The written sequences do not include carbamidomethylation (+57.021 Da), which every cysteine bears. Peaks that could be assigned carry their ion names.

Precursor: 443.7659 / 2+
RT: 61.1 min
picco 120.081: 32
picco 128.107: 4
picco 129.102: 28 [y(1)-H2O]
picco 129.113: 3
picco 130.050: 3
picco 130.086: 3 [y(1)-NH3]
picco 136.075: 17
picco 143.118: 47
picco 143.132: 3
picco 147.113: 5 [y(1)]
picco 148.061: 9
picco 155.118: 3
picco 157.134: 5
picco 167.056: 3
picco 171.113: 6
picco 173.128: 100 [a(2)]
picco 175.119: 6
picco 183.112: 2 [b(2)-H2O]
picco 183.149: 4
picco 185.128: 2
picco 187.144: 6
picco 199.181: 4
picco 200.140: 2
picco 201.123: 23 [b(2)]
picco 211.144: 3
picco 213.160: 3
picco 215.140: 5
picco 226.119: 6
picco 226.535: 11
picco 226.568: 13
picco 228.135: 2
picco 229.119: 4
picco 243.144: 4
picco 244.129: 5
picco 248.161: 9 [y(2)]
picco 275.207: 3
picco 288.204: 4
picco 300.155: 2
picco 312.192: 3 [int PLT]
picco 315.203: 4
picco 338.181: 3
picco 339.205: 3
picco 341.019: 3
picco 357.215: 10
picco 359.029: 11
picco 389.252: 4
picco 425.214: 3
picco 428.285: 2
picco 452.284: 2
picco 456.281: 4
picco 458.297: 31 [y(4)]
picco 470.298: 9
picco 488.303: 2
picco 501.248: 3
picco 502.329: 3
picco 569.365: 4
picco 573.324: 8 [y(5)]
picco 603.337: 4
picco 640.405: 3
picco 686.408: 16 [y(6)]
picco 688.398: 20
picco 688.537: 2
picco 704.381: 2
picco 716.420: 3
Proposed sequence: SLIDPLTK
Conf.: 0.95
Close rivals: none found
Modifications: none | Molecular formula: C40H71N9O13 | Mass error: +0.1 ppm | Matched intensity: 41% | Cleavages seen: 5 of 7 | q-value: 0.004 | From protein: Diguanylate cyclase (GGDEF) domain-containing protein (Ferpe_0784, H9UBK8) | Protein positions: 1148-1155 | Protein's organism: Fervidobacterium pennivorans

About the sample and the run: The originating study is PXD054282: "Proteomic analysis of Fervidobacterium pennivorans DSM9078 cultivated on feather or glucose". Organism: Fervidobacterium pennivorans DSM 9078. Recorded for this sample: strain: DSM 9078; genome: CP003260. Digestion enzyme: trypsin. Spectra were acquired on Orbitrap Exploris 480.